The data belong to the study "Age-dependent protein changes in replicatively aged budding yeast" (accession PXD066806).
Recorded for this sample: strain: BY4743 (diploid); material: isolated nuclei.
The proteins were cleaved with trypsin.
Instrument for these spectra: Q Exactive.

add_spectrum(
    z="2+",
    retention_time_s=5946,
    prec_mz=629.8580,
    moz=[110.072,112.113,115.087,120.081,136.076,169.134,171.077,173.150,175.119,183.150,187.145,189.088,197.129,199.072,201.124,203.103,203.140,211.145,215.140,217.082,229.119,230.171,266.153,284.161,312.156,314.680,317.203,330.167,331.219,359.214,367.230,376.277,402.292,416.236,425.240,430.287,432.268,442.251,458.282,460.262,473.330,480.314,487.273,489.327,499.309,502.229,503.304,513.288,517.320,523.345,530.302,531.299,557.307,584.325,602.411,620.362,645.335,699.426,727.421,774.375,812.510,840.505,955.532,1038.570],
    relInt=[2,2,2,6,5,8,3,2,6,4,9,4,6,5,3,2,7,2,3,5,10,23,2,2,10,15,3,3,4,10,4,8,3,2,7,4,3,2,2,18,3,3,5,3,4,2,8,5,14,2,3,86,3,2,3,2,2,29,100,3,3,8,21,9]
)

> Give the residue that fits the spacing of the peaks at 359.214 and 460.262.
Here the gap is 101.048, a match for threonine (T) with its residue mass of 101.048.

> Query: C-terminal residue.
A (alanine).

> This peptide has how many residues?
Its length is 10 residues.

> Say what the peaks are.
203.140 (y2) | 359.214 (b1) | 460.262 (b2) | 531.299 (b3) | 727.421 (b5) | 840.505 (b6) | 955.532 (b7) | 442.251 (b2-H2O) | 513.288 (b3-H2O) | 1038.570 (b8-H2O) | 331.219 (a1) | 432.268 (a2) | 503.304 (a3) | 699.426 (a5) | 812.510 (a6) | 169.134 (internal PV-CO) | 187.145 (internal TL-CO) | 189.088 (internal DT-CO) | 197.129 (internal PV) | 199.072 (internal DT-H2O) | 201.124 (internal ID-CO) | 215.140 (internal TL) | 217.082 (internal DT) | 229.119 (internal ID) | 312.156 (internal IDT-H2O) | 330.167 (internal IDT) | 425.240 (internal PVID) | 230.171 (tag ion)

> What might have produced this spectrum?
(tmt)-ETAPVIDTLA (firm)